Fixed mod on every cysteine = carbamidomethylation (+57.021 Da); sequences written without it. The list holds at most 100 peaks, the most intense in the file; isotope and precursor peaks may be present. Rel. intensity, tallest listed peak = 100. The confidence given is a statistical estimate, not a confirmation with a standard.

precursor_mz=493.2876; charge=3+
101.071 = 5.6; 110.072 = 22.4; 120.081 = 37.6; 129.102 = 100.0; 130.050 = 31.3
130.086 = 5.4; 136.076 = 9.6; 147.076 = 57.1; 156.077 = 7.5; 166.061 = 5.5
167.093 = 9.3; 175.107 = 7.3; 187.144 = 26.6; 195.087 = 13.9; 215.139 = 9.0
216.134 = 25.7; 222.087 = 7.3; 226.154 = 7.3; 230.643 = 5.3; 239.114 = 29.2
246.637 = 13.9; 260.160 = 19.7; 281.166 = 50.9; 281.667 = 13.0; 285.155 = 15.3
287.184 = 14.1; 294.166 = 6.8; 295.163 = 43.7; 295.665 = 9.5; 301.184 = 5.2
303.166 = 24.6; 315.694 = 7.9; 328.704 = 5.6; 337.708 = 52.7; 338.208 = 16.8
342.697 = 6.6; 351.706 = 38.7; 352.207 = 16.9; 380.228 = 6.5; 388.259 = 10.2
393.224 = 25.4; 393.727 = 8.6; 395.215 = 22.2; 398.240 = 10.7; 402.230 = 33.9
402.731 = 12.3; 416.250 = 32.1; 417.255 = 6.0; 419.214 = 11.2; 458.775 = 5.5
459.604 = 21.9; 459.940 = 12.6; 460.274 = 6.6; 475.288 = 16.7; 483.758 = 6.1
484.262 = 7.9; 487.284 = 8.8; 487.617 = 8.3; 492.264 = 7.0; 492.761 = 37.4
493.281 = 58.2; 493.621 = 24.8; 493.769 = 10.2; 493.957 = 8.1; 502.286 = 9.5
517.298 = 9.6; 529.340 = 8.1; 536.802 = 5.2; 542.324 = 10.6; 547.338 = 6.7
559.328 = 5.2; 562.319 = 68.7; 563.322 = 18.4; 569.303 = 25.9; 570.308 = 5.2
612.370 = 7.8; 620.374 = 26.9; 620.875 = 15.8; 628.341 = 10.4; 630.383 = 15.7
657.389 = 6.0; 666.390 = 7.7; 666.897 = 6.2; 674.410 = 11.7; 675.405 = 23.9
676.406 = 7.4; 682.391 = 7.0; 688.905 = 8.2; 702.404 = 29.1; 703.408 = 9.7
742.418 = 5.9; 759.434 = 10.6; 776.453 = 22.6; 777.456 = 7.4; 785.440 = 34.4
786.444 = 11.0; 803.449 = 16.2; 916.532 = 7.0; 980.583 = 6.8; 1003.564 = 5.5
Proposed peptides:
1. THRPPITISSKIQ | 99%
PTMs: none
Formula: C65H112N20O19
Calculated mass: 1476.8413 Da
Intensity explained: 59%
Source protein: Neurofilament medium polypeptide (NEFM, P07197)
Protein positions: 425-437
Measured neutral mass: 1476.841 Da
Ion assignments: 562.32 (y5), 147.08 (y1), 295.16 (b5++), 351.71 (b6++), 785.44 (b7-H2O), 402.23 (b7++), 416.25 (internal ISSK), 130.05 (y1-NH3), 239.11 (b2), 702.40 (b6), 620.37 (y11++), 187.14 (internal IT-CO), 216.13 (internal SK), 393.22 (b7-H2O++), 303.17 (internal SSK), 675.41 (y6), 776.45 (y7), 110.07 (imm. H), 395.22 (b3), 459.60 (y12+++), 260.16 (y2), 563.32 (y5 isotope), 352.21 (b6++ isotope), 475.29 (y4), 803.45 (b7), 620.88 (y11++ isotope), 285.16 (internal SSK-H2O), 246.64 (b4++), 459.94 (y12+++ isotope), 402.73 (b7++ isotope), 674.41 (a6), 786.44 (b7-H2O isotope), 542.32 (y10++), 388.26 (y3), 703.41 (b6 isotope), 295.67 (b5++ isotope), 502.29 (b9++), 215.14 (internal IT), 487.28 (precursor-H2O+++), 393.73 (b7-H2O++ isotope), 487.62 (precursor-H2O+++ isotope), 688.91 (y12++), 666.39 (b12++), 777.46 (y7 isotope), 676.41 (y6 isotope), 916.53 (b8), 294.17 (internal HR), 460.27 (y12+++ 2nd isotope), 342.70 (b6-H2O++), 666.90 (b12++ isotope), 417.26 (internal ISSK isotope), 657.39 (y6-H2O), 101.07 (imm. Q), 458.78 (b8++), 1003.56 (b9), 536.80 (b10-H2O++)

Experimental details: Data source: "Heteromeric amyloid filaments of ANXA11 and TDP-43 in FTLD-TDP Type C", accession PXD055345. Biological source: Homo sapiens. Sample conditions: material: prefrontal cortex, sarkosyl-insoluble filament extract; clinical group: FTLD-TDP type C; extract: sarkosyl-insoluble, chymotrypsin digest; fraction: 3. Digestion of the proteins employed chymotrypsin. Instrument and fragmentation method: Q Exactive Plus, HCD.